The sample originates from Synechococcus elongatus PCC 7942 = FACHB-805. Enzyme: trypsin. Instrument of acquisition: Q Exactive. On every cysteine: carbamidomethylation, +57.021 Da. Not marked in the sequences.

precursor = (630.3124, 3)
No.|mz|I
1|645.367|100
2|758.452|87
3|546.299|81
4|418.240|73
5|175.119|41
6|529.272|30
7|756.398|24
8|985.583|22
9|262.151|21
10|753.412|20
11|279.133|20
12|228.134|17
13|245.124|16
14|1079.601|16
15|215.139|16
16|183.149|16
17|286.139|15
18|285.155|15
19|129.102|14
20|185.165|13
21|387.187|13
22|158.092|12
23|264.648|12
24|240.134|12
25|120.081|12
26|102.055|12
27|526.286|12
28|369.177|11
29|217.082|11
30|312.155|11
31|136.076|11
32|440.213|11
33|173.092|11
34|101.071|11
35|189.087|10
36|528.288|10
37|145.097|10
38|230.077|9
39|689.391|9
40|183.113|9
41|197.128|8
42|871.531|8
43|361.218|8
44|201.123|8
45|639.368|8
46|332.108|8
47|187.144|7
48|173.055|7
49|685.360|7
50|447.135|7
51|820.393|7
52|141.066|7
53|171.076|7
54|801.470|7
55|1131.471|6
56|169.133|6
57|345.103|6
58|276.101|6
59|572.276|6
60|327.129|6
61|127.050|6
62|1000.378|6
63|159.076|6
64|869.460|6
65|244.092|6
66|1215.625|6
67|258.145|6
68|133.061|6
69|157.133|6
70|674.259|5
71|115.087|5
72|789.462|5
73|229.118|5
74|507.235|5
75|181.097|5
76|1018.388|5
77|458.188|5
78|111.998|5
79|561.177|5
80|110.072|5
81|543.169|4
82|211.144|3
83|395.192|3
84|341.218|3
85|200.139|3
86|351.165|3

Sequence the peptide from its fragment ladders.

For the precursor at m/z 630.3124 in charge state 3+, the neutral mass is 1887.915 Da.

y ladder, read from the C-terminal end, beginning with water plus a proton (19.018):
y1 175.119: +156.101 = R
y2 262.151: +87.032 = S
y3 361.218: +99.067 = V
y4 418.240: +57.022 = G
y5 546.299: +128.059 = Q
y6 645.367: +99.068 = V
y7 758.452: +113.085 = L/I
y8 871.531: +113.079 = L/I
y9 985.583: +114.052 = N
y11 1215.625: +230.042 = maybe D + D
From the last y ion to the intact peptide (MH+): 673.30 = an unread stretch

We read the b series from the N-terminus, starting from a proton (1.007):
b2 173.055: +172.048 = a mass that would fit D + G
b3 286.139: +113.084 = L/I
b4 387.187: +101.048 = T
b ion 1018.388: +631.201 = an unread stretch
b ion 1131.471: +113.083 = L/I

Joining the ladders at b 387.187 and y 1215.625: 287.12 = a mass that would fit T + W

Reading, N- to C-terminus: {172.048}LT{287.12}{230.042}NLLVQGVSR (unresolved stretches are given as masses). I and L are not distinguished.

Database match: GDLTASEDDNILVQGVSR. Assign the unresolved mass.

GD accounts for the 172.048 gap (calc. 172.048).
ASE accounts for the 287.12 gap (calc. 287.112).
DD accounts for the 230.042 gap (calc. 230.054).
Total: 1887.917 Da calculated, 1887.915 Da from the precursor.

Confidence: almost certain
Explained peaks: {"175.12": "y1", "262.15": "y2", "361.22": "y3", "418.24": "y4", "546.30": "y5", "645.37": "y6", "758.45": "y7", "871.53": "y8", "985.58": "y9", "1215.63": "y11", "173.06": "b2", "286.14": "b3", "387.19": "b4", "1018.39": "b10", "1131.47": "b11", "158.09": "y1-17", "245.12": "y2-17", "528.29": "y5-18", "529.27": "y5-17", "264.65": "y5-18^2+", "369.18": "b4-18", "440.21": "b5-18", "1000.38": "b10-18", "258.15": "a3", "141.07": "int. AS-18", "145.10": "int. TA-28", "159.08": "int. AS", "173.09": "int. TA", "187.14": "int. LT-28", "189.09": "int. SE-28", "197.13": "int. LT-18", "200.14": "int. NI-28", "201.12": "int. DL-28", "215.14": "int. LT", "217.08": "int. SE", "228.13": "int. NI", "229.12": "int. DL", "230.08": "int. DN", "285.16": "int. VQG", "332.11": "int. SED", "341.22": "int. NIL", "345.10": "int. DDN", "447.14": "int. SEDD", "458.19": "int. DDNI", "101.07": "imm Q", "102.06": "imm E"}